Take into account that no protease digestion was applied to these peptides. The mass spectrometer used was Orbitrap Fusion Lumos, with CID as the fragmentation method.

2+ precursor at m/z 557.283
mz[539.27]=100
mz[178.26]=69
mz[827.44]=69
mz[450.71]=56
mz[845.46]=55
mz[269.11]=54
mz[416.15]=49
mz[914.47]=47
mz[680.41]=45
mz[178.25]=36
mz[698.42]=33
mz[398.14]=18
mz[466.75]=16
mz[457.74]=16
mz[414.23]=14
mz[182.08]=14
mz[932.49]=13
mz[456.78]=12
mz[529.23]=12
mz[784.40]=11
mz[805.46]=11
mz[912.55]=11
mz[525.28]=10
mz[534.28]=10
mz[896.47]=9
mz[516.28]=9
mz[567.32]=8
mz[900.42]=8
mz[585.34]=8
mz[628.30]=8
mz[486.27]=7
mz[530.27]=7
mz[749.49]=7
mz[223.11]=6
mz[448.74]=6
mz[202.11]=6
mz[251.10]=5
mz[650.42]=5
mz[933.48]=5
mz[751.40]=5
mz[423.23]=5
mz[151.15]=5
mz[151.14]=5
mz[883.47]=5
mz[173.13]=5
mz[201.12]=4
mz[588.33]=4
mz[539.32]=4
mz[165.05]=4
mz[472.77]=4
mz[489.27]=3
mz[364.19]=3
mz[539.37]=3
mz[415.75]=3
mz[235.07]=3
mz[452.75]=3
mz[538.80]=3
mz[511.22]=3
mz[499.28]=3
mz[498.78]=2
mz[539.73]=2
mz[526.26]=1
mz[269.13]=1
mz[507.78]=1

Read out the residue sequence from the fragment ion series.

The 2+ precursor ion, m/z 557.283, has neutral mass 1112.551 Da.

We read the y series from the C-terminus, starting from water plus a proton (19.018):
y1 182.08: +163.06 = Y
y2 269.11: +87.03 = S
y3 416.15: +147.04 = M(+15.99)
y4 529.23: +113.08 = L/I
y5 628.30: +99.07 = V
y6 784.40: +156.10 = R
y7 883.47: +99.07 = V
From: last y ion; to: whole peptide (MH+); difference: 230.09 = a gap that fits E + T (order open)

b series | from N-terminus | start H+ (1.007):
b? 486.27: +485.26 = an unread stretch
b? 585.34: +99.07 = V
b? 698.42: +113.08 = L/I
b? 845.46: +147.04 = M(+15.99)
b? 932.49: +87.03 = S
From the last b ion up to MH+ less water: 163.06 = Y

Sequence with mass gaps: [230.09 Da]VRVLM[+15.9949]SY. Leu and Ile weigh the same, so both are written L.

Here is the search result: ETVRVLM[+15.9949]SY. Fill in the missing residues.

The gap of 230.09 is ET, calculated 230.090.
Calculated mass 1112.554 Da; observed 1112.551 Da.

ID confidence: 0.99
Interpreted peaks: 173.13 = int(TV-CO), 182.08 = y_1, 201.12 = int(TV), 235.07 = int(M[+15.9949]S), 251.10 = y_2-H2O, 269.11 = y_2, 398.14 = y_3-H2O, 414.23 = b_7-H2O^2, 416.15 = y_3, 423.23 = b_7^2, 457.74 = b_8-H2O^2, 466.75 = b_8^2, 486.27 = b_4, 511.22 = y_4-H2O, 529.23 = y_4, 567.32 = b_5-H2O, 585.34 = b_5, 628.30 = y_5, 680.41 = b_6-H2O, 698.42 = b_6, 784.40 = y_6, 827.44 = b_7-H2O, 845.46 = b_7, 883.47 = y_7, 914.47 = b_8-H2O, 932.49 = b_8